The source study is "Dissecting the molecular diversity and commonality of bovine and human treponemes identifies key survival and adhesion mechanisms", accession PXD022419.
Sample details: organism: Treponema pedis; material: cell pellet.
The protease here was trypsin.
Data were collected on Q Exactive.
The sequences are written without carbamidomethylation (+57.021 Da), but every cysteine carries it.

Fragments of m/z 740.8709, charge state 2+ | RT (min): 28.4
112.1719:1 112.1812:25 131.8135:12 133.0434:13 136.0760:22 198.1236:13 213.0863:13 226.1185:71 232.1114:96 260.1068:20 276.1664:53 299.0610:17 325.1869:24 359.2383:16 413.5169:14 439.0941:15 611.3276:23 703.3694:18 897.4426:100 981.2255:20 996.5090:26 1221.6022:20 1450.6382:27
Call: CVPQVHGASADAIR
Match confidence: probable
Molecular formula: C61H101N21O20S
Precursor error: +1.4 ppm
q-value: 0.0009
Source protein: Histidine ammonia-lyase (hutH, S6A4L1)
Order not fixed by the main ion series: C1-V2, P3-Q4, H6-G7, A8-D11, A12-R14
Assigned peaks: y9 897.44, a2 232.11, internal PQ 226.12, y10 996.51, internal VPQ 325.19, y12^2 611.33, b2 260.11, y7 703.37, y3 359.24, a1 133.04, internal PQ-CO 198.12